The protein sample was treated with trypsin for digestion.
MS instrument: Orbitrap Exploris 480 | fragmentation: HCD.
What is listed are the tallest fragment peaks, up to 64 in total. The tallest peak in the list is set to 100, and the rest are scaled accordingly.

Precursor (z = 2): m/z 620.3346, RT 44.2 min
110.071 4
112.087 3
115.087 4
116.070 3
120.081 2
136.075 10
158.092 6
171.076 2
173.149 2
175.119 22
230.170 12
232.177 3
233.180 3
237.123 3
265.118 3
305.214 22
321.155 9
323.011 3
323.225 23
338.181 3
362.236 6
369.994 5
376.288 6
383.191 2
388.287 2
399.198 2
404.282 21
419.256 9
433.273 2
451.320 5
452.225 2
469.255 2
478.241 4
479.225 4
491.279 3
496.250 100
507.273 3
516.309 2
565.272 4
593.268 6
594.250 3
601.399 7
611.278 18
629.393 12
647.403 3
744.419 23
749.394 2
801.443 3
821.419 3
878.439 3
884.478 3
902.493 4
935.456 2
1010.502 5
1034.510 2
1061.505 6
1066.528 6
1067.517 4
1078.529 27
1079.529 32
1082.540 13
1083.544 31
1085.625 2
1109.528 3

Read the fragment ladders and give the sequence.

Precursor at m/z 620.3346 and 2+, hence neutral mass 1238.655 Da.

y series read C-terminus first; origin at water plus a proton (19.018):
y1 175.119: +156.101 = R
y2 338.181: +163.062 = Y
y4 496.250: +158.069 = possibly A + S, or G + T (order not shown)
y5 611.278: +115.028 = D
y7 821.419: +210.141 = possibly L/I + P (order not shown)
y8 878.439: +57.020 = G
Remainder from the last y ion to MH+: 361.22 = G with the terminal +304.21

The b series goes from the N-terminus, and its starting value is a proton (1.007):
b1 362.236: +361.229 = G with the terminal +304.21
b2 419.256: +57.020 = G
b3 516.309: +97.053 = P
b4 629.393: +113.084 = L/I
b5 744.419: +115.026 = D
b6 801.443: +57.024 = G
b7 902.493: +101.050 = T
Last b ion to whole peptide (MH+, less water): 319.16 = possibly R + Y (order not shown)

The matching sequence is (+304.21)-GGPLDGTYR, which has a calculated mass of 1238.658 Da. These steps cannot tell L from I.

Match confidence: 0.99
Labelled peaks:
mz,ion
112.087,R-NH3 immonium
136.075,Y immonium
158.092,y(1)-NH3
175.119,y(1)
237.123,internal TY-CO
265.118,internal TY
305.214,whole tag
321.155,y(2)-NH3
338.181,y(2)
362.236,b(1)
383.191,internal GPLD
419.256,b(2)
478.241,y(4)-H2O
479.225,y(4)-NH3
496.250,y(4)
516.309,b(3)
593.268,y(5)-H2O
594.250,y(5)-NH3
601.399,a(4)
611.278,y(5)
629.393,b(4)
744.419,b(5)
801.443,b(6)
821.419,y(7)
878.439,y(8)
884.478,b(7)-H2O
902.493,b(7)